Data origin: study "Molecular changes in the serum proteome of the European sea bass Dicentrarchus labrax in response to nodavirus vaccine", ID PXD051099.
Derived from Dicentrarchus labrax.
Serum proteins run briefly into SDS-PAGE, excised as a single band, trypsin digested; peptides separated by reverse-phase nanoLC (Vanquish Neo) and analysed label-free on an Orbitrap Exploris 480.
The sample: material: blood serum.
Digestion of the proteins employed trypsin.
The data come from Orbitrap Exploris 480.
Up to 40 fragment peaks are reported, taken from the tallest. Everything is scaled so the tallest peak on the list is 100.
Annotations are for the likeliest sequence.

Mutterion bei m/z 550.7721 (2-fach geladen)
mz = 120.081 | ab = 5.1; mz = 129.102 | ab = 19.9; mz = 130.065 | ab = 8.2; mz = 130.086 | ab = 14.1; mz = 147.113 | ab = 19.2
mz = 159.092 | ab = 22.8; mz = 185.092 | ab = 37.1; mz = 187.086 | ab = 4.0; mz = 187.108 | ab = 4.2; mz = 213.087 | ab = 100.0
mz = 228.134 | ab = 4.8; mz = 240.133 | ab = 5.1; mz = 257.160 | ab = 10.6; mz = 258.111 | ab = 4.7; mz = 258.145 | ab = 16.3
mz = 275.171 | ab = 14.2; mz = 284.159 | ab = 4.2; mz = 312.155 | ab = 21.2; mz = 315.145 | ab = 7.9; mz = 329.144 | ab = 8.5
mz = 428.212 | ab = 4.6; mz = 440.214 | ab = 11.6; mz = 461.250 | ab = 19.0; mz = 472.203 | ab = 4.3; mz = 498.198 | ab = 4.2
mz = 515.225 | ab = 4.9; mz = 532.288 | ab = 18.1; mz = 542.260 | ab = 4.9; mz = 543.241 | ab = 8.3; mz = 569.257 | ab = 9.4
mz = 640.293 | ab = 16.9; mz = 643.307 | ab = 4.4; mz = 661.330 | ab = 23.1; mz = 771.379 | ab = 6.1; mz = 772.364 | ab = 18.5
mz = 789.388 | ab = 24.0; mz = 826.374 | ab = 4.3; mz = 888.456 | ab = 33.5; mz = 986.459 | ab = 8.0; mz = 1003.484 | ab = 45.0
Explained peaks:
147.113: y1
275.171: y2
461.250: y3
532.288: y4
661.330: y5
789.388: y6
888.456: y7
1003.484: y8
213.087: b2
312.155: b3
440.214: b4
569.257: b5
640.293: b6
826.374: b7
129.102: y1-H2O
130.086: y1-NH3
257.160: y2-H2O
258.145: y2-NH3
771.379: y6-H2O
772.364: y6-NH3
986.459: y8-NH3
185.092: a2
284.159: a3
542.260: parent-NH3^2
228.134: internal VQ
258.111: internal QE
315.145: internal WQ
329.144: internal QEA
428.212: internal VQEA
472.203: internal DVQE
515.225: internal QEAW
159.092: imm(W)
First choice: PDVQEAWQK
Probability correct: 99%
Modified residues: none; Molecular formula: C49H73N13O16; Intensity explained: 93%; Bonds covered: 8 of 8; Precursor neutral mass: 1099.530 Da; Peptide ends: one end was not made by the enzyme